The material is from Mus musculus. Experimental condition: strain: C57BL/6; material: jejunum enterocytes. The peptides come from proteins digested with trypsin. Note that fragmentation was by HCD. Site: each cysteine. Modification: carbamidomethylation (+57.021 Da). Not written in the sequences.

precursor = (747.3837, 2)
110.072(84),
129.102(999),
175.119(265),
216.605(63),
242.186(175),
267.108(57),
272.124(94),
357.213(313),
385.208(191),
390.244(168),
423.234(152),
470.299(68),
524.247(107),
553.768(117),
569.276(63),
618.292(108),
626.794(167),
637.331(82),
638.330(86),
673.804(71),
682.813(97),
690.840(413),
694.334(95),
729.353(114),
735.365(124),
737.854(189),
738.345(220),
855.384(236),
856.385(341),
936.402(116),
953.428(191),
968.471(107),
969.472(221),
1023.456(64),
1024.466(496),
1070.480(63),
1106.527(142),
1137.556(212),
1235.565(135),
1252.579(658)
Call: IKDIAW(+31.99)TEDSKR
Match probability: 0.90
Could also be: none in contention
Mods: dioxidation on W6 | Chemical formula: C64H104N18O23 | Mass error: +0.5 ppm | Explained intensity: 47% | Bond coverage: 8 of 11 | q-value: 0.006 | Taxon: Mus musculus | Measured neutral mass: 1492.753 Da | Residues the ladder does not order: T7-D9, S10-K11
Matched peaks: {"y1": 175.119, "y3": 390.244, "y6": 735.365, "y7": 953.428, "y8": 1024.466, "y9": 1137.556, "y9^2": 569.276, "y10": 1252.579, "y10^2": 626.794, "y11^2": 690.840, "b2": 242.186, "b3": 357.213, "b4": 470.299, "y7-17": 936.402, "y10-17": 1235.565}